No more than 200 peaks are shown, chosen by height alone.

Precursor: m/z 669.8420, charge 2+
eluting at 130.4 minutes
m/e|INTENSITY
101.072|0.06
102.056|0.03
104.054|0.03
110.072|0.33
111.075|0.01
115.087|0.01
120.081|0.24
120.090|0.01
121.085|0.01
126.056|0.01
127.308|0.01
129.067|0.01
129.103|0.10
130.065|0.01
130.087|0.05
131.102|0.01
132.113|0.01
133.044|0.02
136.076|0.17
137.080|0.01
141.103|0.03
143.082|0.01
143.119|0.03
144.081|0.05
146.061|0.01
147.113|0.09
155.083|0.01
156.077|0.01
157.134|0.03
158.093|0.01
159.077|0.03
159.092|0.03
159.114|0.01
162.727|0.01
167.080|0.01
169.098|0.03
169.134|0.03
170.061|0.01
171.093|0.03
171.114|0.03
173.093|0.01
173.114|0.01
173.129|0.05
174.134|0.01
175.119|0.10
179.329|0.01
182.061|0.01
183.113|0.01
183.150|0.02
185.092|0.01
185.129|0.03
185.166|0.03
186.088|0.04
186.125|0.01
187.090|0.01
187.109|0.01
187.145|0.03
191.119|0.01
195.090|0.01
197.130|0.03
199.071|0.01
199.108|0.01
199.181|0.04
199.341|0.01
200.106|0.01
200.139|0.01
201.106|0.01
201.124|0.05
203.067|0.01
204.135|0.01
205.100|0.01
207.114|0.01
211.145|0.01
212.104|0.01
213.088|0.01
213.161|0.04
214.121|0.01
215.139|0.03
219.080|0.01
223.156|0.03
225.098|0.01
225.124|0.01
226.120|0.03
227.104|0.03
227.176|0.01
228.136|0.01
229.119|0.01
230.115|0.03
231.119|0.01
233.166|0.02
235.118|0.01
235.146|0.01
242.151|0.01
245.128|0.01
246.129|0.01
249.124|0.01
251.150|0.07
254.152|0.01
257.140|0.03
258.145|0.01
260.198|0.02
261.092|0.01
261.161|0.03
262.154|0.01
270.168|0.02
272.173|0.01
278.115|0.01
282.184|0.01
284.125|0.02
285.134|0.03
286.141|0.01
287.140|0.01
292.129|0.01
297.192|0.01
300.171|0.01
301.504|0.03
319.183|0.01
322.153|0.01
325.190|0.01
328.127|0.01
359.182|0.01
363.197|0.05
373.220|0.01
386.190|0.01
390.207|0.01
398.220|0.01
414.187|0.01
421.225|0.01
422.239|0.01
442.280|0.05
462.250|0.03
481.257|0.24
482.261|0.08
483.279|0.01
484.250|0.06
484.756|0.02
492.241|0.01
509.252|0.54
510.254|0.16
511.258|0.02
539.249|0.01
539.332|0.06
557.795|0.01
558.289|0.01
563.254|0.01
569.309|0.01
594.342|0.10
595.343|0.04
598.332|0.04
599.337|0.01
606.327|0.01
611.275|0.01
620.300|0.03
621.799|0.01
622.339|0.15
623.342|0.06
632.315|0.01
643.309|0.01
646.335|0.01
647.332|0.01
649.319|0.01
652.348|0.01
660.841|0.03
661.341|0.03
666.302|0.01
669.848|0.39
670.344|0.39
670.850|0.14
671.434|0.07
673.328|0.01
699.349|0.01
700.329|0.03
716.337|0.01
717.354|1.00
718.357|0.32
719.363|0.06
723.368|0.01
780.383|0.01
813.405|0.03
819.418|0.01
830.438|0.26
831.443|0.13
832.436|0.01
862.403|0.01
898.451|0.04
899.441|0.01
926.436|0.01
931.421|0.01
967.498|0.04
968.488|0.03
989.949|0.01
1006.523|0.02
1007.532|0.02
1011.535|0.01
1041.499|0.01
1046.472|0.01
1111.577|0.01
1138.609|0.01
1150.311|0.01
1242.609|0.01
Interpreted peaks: y1 (175.119) | y2 (262.154) | y3 (363.197) | y4 (492.241) | y5 (620.300) | y6 (717.354) | y6++ (359.182) | y7 (830.438) | y8 (967.498) | y8++ (484.250) | b2 (225.124) | b4 (509.252) | b5 (622.339) | y1-NH3 (158.093) | y2-NH3 (245.128) | y6-H2O (699.349) | y6-NH3 (700.329) | y7-NH3 (813.405) | b2-H2O (207.114) | a2 (197.130) | a4 (481.257) | a5 (594.342) | parent-H2O++ (660.841) | parent++ (669.848) | internal-LP-CO (183.150) | internal-LP (211.145) | internal-HL-CO (223.156) | internal-PQ (226.120) | internal-LF-CO (233.166) | internal-HL (251.150) | internal-FH-CO (257.140) | internal-LF (261.161) | internal-FH (285.134) | internal-LFH (398.220) | Q immonium (101.072) | E immonium (102.056) | H immonium (110.072) | F immonium (120.081) | H immonium M+1 (111.075) | F immonium M+1 (121.085) | internal-FH-CO M+1 (258.145) | a4 M+1 (482.261) | y8++ M+1 (484.756) | b4 M+1 (510.254) | b4 M+2 (511.258) | a5 M+1 (595.343) | b5 M+1 (623.342) | parent-H2O++ M+1 (661.341) | parent++ M+1 (670.344) | parent++ M+2 (670.850) | y6 M+1 (718.357) | y6 M+2 (719.363) | y7 M+1 (831.443)
Rank 1: (pyro)-QLFHLPQETSR, 0.99
Share of listed intensity explained: 68% | Bond coverage: 9 of 10 | Measured neutral mass: 1337.669 Da | Order not shown by the fragments: Q1-L2

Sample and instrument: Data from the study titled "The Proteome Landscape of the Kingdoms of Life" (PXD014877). Sample details: organism: Gallus gallus; fraction: high-pH fraction 7. Protease used: trypsin. The instrument was Q Exactive, and the fragmentation method was HCD.